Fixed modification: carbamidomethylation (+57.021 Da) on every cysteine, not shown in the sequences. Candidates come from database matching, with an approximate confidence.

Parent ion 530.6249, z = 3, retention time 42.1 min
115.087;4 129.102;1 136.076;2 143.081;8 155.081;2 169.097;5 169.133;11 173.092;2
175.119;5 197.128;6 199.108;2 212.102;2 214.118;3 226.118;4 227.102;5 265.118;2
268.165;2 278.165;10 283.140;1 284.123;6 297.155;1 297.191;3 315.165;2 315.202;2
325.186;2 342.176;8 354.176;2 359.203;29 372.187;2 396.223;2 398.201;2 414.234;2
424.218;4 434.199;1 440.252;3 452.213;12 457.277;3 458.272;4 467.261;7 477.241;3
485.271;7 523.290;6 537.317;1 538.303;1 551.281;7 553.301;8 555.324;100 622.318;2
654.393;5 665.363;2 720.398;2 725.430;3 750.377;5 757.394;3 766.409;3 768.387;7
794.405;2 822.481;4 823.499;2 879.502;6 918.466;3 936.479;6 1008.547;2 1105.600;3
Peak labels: a2 115.087, b2 143.081, internal GP 155.081, internal PA 169.097, internal VP-CO 169.133, internal AT 173.092, y1 175.119, internal VP 197.128, internal PE-CO 199.108, b3 214.118, internal GPA 226.118, internal PE 227.102, internal GLP 268.165, y5(2+) 278.165, internal PEG 284.123, b4-H2O 297.155, b4 315.165, internal GPAV 325.186, y3-NH3 342.176, b5-H2O 354.176, y3 359.203, b5 372.187, y9(2+) 440.252, internal PEGPA 452.213, a6 457.277, y4 458.272, b6-H2O 467.261, b6 485.271, y5-H2O 537.317, y5-NH3 538.303, internal PEGPAV 551.281, y11(2+) 553.301, y5 555.324, y6 654.393, y7 725.430, b9-H2O 750.377, b9 768.387, y8 822.481, y9 879.502, b11-H2O 918.466, b11 936.479, y10 1008.547, y11 1105.600
Candidate: AAATGLPEGPAVPVPSR
Match probability: 0.99
Molecular formula: C70H116N20O22; Precursor mass error: -2.8 ppm; Matched intensity: 87%; Cleavages seen: 14 of 16; Protein: Zinc transporter ZIP11 (SLC39A11, Q8N1S5); Position in protein: 164-180; Precursor neutral mass: 1588.853 Da

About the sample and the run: Derived from Homo sapiens. Proteins were digested with trypsin. Fragmented using HCD.